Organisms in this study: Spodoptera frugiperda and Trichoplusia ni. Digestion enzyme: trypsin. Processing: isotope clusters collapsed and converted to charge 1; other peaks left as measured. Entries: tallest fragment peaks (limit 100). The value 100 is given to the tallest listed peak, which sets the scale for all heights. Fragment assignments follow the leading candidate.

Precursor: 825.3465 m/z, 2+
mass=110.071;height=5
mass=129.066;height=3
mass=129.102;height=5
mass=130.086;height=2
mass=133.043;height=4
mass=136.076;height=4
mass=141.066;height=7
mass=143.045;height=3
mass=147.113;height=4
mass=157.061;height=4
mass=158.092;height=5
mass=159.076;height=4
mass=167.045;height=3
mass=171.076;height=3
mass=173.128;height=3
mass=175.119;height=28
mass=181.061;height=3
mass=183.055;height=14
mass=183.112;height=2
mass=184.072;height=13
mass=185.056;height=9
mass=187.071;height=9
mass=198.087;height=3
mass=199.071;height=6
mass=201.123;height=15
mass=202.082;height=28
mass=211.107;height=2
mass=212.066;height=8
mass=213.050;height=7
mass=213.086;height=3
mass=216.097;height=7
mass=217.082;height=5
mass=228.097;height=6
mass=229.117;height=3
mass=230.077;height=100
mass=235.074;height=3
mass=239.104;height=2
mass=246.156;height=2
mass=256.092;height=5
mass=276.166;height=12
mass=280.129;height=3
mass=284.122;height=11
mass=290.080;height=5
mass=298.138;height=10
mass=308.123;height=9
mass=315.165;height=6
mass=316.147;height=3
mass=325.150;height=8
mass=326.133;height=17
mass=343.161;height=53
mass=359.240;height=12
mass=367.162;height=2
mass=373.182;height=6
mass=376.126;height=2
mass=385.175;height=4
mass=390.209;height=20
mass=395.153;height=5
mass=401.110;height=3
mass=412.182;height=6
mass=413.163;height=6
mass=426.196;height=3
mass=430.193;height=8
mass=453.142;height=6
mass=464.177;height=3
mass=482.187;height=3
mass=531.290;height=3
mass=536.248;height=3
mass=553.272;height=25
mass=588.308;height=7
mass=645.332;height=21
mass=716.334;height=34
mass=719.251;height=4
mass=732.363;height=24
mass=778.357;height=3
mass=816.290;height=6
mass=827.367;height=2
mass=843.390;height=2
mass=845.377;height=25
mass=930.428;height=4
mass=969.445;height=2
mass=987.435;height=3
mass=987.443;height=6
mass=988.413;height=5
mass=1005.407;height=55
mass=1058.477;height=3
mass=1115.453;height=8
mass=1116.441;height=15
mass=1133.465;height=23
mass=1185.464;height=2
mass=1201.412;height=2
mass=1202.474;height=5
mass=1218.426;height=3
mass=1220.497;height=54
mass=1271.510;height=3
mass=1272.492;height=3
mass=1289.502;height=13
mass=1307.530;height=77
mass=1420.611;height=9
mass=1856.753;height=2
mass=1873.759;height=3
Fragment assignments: 175.119 = y1 | 276.166 = y2 | 390.209 = y3 | 553.272 = y4 | 716.334 = y5 | 845.377 = y6 | 1005.407 = y7 | 1133.465 = y8 | 1220.497 = y9 | 1307.530 = y10 | 1420.611 = y11 | 230.077 = b2 | 343.161 = b3 | 430.193 = b4 | 158.092 = y1-NH3 | 373.182 = y3-NH3 | 536.248 = y4-NH3 | 827.367 = y6-H2O | 1115.453 = y8-H2O | 1116.441 = y8-NH3 | 212.066 = b2-H2O | 213.050 = b2-NH3 | 325.150 = b3-H2O | 326.133 = b3-NH3 | 412.182 = b4-H2O | 413.163 = b4-NH3 | 202.082 = a2 | 315.165 = a3 | 173.128 = LS-CO internal | 183.112 = LS-H2O internal | 198.087 = SQ-H2O internal | 201.123 = LS internal | 216.097 = SQ internal | 229.117 = DL internal | 290.080 = C[Carbamidomethyl]E internal | 298.138 = DLS-H2O internal | 316.147 = DLS internal | 376.126 = SQC[Carbamidomethyl] internal | 453.142 = C[Carbamidomethyl]EY internal | 133.043 = imm(C(cam)) | 136.076 = imm(Y)
Peptide call: NDLSSQC[Carbamidomethyl]EYYNTR (0.99)
Chemical formula: C67H100N20O27S
Share of listed intensity explained: 70%
Bond coverage: 11 of 12
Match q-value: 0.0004
Order not fixed by the main ion series: N1-D2